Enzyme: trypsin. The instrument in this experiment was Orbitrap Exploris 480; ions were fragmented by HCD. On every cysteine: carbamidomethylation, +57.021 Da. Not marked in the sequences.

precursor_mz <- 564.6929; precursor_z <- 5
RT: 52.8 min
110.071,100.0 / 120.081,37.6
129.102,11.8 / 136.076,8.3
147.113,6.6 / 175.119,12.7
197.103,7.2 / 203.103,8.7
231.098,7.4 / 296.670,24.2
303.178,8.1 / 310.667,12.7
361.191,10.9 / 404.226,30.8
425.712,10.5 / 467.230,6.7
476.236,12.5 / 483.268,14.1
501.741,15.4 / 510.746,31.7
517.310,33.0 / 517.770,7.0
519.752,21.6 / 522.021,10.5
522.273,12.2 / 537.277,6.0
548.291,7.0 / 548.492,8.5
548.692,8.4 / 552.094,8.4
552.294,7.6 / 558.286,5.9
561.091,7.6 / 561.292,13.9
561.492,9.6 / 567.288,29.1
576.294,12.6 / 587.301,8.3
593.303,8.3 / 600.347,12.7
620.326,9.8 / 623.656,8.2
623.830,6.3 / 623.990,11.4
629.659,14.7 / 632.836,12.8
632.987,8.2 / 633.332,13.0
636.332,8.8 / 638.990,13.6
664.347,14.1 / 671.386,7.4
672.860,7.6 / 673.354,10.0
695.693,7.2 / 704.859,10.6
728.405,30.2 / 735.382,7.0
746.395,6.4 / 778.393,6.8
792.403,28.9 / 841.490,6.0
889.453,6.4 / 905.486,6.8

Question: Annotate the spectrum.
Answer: immonium H (110.07), immonium F (120.08), y1 (175.12), b2-NH3 (197.10), internal TE-CO (203.10), internal TE (231.10), y2 (303.18), b6^2 (310.67), b7^2 (361.19), y3 (404.23), b8^2 (425.71), b9-H2O^2 (467.23), b9^2 (476.24), b5 (483.27), b10-H2O^2 (510.75), y4 (517.31), b10^2 (519.75), precursor-H2O^5 (561.09), precursor-NH3^5 (561.29), precursor-NH3^5 iso1 (561.49), b11-H2O^2 (567.29), b11^2 (576.29), b16^3 (593.30), y5-CH4SO (600.35), b6 (620.33), b12-H2O^2 (623.83), b12^2 (632.84), b12^2 iso1 (633.33), y11^2 (636.33), b17^3 (638.99), y5 (664.35), y6-CH4SO (671.39), y12-CH4SO^2 (672.86), b19^3 (695.69), y12^2 (704.86), y7-CH4SO (728.41), y6 (735.38), y13-CH4SO^2 (746.40), y13^2 (778.39), y7 (792.40), y8-CH4SO (841.49), b16^2 (889.45), y8 (905.49)

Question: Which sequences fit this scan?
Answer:
#1 GRPATHTETSILFHTQHLGAM(ox)LTQR: 0.99

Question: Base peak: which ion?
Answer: The ion immonium H gives the peak at m/z 110.071; it corresponds to the immonium ion of histidine.

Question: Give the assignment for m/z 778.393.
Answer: It is y13^2 at m/z 778.393: the last 13 residues (FHTQHLGAMLTQR), charge 2+.

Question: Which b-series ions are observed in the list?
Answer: b5, b6, b7, b8, b9, b10, b11, b12, b16, b17 and b19.